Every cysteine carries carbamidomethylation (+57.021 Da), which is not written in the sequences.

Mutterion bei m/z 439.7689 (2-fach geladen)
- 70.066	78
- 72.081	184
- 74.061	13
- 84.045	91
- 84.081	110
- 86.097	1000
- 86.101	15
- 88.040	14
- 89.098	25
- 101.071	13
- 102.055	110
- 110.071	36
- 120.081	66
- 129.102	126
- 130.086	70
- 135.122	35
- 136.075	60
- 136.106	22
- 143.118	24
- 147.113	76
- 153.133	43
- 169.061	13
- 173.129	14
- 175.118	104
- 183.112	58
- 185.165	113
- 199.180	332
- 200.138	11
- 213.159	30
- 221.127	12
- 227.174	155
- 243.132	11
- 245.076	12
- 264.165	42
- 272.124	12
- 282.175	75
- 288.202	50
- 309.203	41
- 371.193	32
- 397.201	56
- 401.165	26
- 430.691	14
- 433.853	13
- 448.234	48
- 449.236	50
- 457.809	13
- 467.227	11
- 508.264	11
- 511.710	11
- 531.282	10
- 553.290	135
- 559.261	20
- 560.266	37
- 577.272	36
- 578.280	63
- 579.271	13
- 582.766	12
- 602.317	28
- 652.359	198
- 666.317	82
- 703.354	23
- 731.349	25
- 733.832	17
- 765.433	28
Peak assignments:
153.133 y1
282.175 y2
397.201 y3
553.290 y5
652.359 y6
227.174 b2
135.122 y1-H2O
136.106 y1-NH3
264.165 y2-H2O
199.180 a2
185.165 internal LV-CO
213.159 internal LV
245.076 internal DE
272.124 internal GVD
371.193 internal VGVD
401.165 internal GVDE
72.081 Imm-V
84.045 Imm-E-H2O
86.097 Imm-L/I
88.040 Imm-D
102.055 Imm-E
Peptide call: LLVGVDEK(+6.02)
Posterior probability: 99%
Not ruled out: nothing close
Mods: a heavy SILAC label on K8 | Elemental formula: C33[13C]6H69N9O13 | Theoretical neutral mass: 877.5216 Da | Precursor error: +1.9 ppm | Share of listed intensity explained: 63% | Bond coverage: 5 of 7 | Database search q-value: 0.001 | Source protein: ATP-citrate synthase (Acly, Q91V92) | Location: 152-159 | Species: Mus musculus | Precursor neutral mass: 877.523 Da | Residues whose order the peaks leave open: G4-V5

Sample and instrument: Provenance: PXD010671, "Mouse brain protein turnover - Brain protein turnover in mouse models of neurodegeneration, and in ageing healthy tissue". The specimen is from Mus musculus. Recorded for this sample: medium: heavy lysine (13C6-lysine) diet. The digest was prepared with trypsin. Spectra were recorded on Q Exactive using HCD fragmentation.